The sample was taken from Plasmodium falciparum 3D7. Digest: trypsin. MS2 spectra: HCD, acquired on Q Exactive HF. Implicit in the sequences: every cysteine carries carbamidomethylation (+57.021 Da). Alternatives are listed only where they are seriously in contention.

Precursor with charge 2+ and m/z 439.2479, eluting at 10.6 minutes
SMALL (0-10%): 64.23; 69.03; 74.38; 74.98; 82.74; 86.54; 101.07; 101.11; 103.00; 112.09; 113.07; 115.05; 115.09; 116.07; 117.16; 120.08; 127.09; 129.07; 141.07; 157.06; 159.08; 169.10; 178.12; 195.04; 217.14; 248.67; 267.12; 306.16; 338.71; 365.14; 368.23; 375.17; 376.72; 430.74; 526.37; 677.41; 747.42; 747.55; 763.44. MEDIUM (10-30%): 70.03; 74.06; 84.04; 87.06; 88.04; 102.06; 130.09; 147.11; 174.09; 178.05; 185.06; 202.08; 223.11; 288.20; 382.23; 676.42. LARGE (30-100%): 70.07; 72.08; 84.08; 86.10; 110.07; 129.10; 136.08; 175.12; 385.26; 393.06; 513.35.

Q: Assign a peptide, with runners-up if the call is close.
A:
1) NSYKPLR, 99%

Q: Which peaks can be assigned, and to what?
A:
- y1, 175.12
- y2, 288.20
- y3, 385.26
- y4, 513.35
- y5, 676.42
- y5²⁺, 338.71
- y6, 763.44
- y6²⁺, 382.23
- b2, 202.08
- b3, 365.14
- y3-NH3, 368.23
- y4-NH3²⁺, 248.67
- b2-NH3, 185.06
- a1, 87.06
- a2, 174.09
- precursor-NH3²⁺, 430.74
- imm(P), 70.07
- imm(K-NH3), 84.08
- imm(L/I), 86.10
- imm(K), 101.11
- imm(R-NH3), 112.09
- imm(Y), 136.08

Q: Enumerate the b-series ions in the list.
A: b2 and b3.